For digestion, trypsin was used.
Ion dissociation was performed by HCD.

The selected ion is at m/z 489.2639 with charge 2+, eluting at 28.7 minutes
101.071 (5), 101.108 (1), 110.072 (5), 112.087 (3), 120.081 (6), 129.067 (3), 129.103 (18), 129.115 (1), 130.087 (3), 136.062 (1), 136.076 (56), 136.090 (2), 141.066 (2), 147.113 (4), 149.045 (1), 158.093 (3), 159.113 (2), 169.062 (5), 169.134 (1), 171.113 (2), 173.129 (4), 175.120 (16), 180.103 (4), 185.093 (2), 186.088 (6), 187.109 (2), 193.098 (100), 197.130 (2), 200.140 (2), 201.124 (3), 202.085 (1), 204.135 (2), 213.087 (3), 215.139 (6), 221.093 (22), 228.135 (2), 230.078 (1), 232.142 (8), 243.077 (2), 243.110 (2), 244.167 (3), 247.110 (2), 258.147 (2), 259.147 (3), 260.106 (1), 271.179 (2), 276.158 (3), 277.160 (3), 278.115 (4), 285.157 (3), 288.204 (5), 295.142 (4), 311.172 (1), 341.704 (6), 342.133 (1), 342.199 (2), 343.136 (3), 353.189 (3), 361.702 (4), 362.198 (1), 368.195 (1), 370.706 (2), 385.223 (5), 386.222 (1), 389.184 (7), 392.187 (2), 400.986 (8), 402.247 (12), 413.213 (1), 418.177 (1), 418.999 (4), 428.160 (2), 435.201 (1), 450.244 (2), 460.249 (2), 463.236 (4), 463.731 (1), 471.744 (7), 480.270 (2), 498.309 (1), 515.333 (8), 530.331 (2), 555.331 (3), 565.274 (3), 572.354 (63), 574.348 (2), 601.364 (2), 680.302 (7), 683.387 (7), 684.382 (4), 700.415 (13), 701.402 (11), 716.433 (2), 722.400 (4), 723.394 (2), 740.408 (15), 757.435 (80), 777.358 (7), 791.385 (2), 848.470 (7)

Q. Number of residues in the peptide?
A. 9 residues long.

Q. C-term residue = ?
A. R = arginine.

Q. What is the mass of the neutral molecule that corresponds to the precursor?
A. The expression (m/z − 1.00728) × 2 evaluates to 976.513 Da.

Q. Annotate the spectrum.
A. [(101.071, "Imm-Q"), (112.087, "Imm-R-17"), (129.115, "Imm-R"), (136.076, "Imm-Y"), (158.093, "y1-17"), (171.113, "int. GL"), (175.120, "y1"), (186.088, "int. GQ"), (193.098, "a2"), (200.140, "int. LN-28"), (221.093, "b2"), (228.135, "int. LN"), (243.110, "int. GQG"), (260.106, "b3-18"), (271.179, "y2-17"), (278.115, "b3"), (285.157, "int. GLN"), (288.204, "y2"), (342.199, "y6-17(2+)"), (370.706, "y7-17(2+)"), (385.223, "y3-17"), (402.247, "y3"), (413.213, "int. QGLN"), (498.309, "y4-17"), (515.333, "y4"), (555.331, "y5-17"), (572.354, "y5"), (683.387, "y6-17"), (700.415, "y6"), (740.408, "y7-17"), (757.435, "y7")]

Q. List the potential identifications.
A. GYGQGLNLR
Confidence: near certain

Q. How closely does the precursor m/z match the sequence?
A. m/z calculated: 489.2618. Resulting error: +4.3 ppm.

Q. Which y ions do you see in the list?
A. y1, y2, y3, y4, y5, y6 and y7.

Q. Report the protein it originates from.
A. Ketol-acid reductoisomerase, mitochondrial (ILV5, P06168), residues 89 to 97.